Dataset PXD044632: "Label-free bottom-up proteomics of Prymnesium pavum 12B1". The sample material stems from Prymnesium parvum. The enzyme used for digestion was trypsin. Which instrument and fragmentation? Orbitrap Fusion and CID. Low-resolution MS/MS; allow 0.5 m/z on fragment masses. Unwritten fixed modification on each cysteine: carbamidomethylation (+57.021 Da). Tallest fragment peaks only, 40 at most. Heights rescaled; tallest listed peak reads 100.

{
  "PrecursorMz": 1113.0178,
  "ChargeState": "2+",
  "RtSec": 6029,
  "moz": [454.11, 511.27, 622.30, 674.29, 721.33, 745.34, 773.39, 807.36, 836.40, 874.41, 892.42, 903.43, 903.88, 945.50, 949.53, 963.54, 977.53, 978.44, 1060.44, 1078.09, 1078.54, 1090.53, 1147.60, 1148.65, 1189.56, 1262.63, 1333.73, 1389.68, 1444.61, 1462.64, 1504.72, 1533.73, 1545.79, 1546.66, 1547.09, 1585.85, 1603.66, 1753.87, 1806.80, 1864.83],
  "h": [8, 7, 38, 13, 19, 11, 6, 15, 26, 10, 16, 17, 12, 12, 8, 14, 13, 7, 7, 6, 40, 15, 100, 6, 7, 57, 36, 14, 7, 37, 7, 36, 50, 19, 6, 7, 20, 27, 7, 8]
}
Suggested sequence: EASALGYAEADPTLDVGGFDAR
Certainty: 99%
Modifications: none; Elemental formula: C96H145N25O36; Theoretical neutral mass: 2224.0284 Da; Precursor error: -3.3 ppm; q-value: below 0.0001; Measured neutral mass: 2224.021 Da; Order not fixed by the main ion series: E1-L5, G6-Y7, P12-T13, G17-F19, D20-R22
Interpreted peaks:
454.11 b5-H2O
511.27 b6-H2O
622.30 y6
674.29 b7-H2O
721.33 y7
745.34 b8-H2O
836.40 y8
874.41 b9-H2O
892.42 b9
945.50 b10-H2O
949.53 y9
963.54 b10
1060.44 b11-H2O
1078.54 b11
1147.60 y11
1148.65 y11 isotope
1262.63 y12
1333.73 y13
1389.68 b14
1444.61 y14-H2O
1462.64 y14
1504.72 b15
1533.73 y15
1585.85 b16-H2O
1603.66 b16
1753.87 y17
1864.83 b19